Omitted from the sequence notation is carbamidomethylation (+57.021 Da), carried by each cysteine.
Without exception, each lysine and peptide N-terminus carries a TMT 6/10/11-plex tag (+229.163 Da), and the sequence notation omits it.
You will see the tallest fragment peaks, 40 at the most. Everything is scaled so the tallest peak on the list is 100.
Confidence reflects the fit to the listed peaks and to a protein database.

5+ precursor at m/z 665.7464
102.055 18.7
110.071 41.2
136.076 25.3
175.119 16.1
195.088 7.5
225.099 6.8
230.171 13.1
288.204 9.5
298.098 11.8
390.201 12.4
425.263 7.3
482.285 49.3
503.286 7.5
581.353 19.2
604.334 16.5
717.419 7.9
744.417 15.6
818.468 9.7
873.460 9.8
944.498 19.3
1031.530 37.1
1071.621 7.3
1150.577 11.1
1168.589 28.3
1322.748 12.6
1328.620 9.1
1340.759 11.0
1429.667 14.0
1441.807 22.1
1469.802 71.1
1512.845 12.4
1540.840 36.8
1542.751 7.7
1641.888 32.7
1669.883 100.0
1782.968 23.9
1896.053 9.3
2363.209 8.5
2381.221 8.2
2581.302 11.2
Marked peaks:
1669.88: b13
1469.80: b11
482.29: y4
110.07: imm(H)
1031.53: y9
1540.84: b12
1641.89: a13
1168.59: y10
136.08: imm(Y)
1782.97: b14
1441.81: a11
944.50: y8
581.35: y5
102.06: imm(E)
604.33: b3
175.12: y1
744.42: y6
1429.67: y12
230.17: whole tag
1322.75: b10-H2O
390.20: b1
1512.85: a12
298.10: int(CH)
2581.30: b21
1150.58: y10-H2O
1340.76: b10
873.46: y7
818.47: b5
288.20: y2
1896.05: b15
1328.62: y11
2363.21: b19-H2O
2381.22: b19
717.42: b4
1542.75: y13
195.09: int(GH)
503.29: b2
425.26: y3
1071.62: b7
225.10: int(HS)
Sequence: CLTLTPRPATEAELLTCHSAEYVGHLR (firm)
Mods: only the fixed ones
Precursor mass error: -0.0 ppm
Intensity explained: 100%
Protein match: Protein deacetylase HDAC6 (HDAC6, Q9UBN7)
Residues the ladder does not order: P6-R7, P8-T10

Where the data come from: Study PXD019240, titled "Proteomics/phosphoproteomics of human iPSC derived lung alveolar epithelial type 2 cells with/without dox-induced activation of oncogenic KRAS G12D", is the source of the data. Material from Homo sapiens was analysed. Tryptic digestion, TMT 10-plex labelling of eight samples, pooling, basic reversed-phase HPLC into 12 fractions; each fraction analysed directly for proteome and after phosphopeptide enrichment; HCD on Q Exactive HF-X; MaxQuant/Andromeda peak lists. Peptides were produced with trypsin as the protease. Acquired on Q Exactive HF-X. Processing: isotope clusters collapsed and converted to charge 1; other peaks left as measured.